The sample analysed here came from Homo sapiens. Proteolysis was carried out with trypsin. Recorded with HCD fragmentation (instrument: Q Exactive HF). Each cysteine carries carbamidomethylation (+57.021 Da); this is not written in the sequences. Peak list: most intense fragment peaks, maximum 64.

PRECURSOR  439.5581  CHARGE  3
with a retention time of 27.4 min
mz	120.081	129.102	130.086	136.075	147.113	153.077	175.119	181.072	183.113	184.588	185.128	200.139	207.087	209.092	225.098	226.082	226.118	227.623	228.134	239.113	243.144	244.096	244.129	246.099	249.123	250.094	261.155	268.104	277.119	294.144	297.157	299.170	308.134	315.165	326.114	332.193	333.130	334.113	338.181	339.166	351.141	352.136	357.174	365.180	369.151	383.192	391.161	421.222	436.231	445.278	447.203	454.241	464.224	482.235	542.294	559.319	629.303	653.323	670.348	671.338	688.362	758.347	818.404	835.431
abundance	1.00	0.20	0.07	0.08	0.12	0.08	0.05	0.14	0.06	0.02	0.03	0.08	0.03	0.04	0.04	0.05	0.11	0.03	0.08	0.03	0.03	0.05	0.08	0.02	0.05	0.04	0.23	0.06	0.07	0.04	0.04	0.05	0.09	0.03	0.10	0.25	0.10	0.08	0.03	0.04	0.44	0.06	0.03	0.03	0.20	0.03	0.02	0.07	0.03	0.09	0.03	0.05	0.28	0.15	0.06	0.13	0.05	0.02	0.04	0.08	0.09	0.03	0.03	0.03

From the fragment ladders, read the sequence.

For the precursor at m/z 439.5581 in charge state 3+, the neutral mass is 1315.652 Da.

y ions, from the C-terminus, starting at water plus a proton (19.018):
y1 147.113: +128.095 = K
y2 261.155: +114.042 = N
y3 332.193: +71.038 = A
y4 445.278: +113.085 = L/I
y5 559.319: +114.041 = N
y6 688.362: +129.043 = E
y7 835.431: +147.069 = F
Last y ion to whole peptide (MH+): 481.23 = a stretch of undetermined residues

b ladder, starting at 1.007 for a proton, read from the N-terminus:
b1 181.072: +180.065 = H with the terminal +43.01
b2 268.104: +87.032 = S
b3 369.151: +101.047 = T
b4 482.235: +113.084 = L/I
b5 629.303: +147.068 = F
b6 758.347: +129.044 = E

The peptide matched here is (+43.01)-HSTIFENLANK; its mass is calculated as 1315.652 Da. Telling L from I takes more than these masses.

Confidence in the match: high, 90%
Peak assignments: 120.081 [imm. F], 129.102 [y1-H2O], 130.086 [y1-NH3], 147.113 [y1], 153.077 [a1], 181.072 [b1], 185.128 [internal-LA], 200.139 [internal-NL-CO], 228.134 [internal-NL], 243.144 [y2-H2O], 244.129 [y2-NH3], 249.123 [internal-FE-CO], 250.094 [b2-H2O], 261.155 [y2], 268.104 [b2], 277.119 [internal-FE], 299.170 [internal-NLA], 315.165 [y3-NH3], 332.193 [y3], 339.166 [internal-ENL-H2O], 351.141 [b3-H2O], 357.174 [internal-ENL], 369.151 [b3], 391.161 [internal-FEN], 445.278 [y4], 454.241 [a4], 464.224 [b4-H2O], 482.235 [b4], 542.294 [y5-NH3], 559.319 [y5], 629.303 [b5], 670.348 [y6-H2O], 671.338 [y6-NH3], 688.362 [y6], 758.347 [b6], 818.404 [y7-NH3], 835.431 [y7]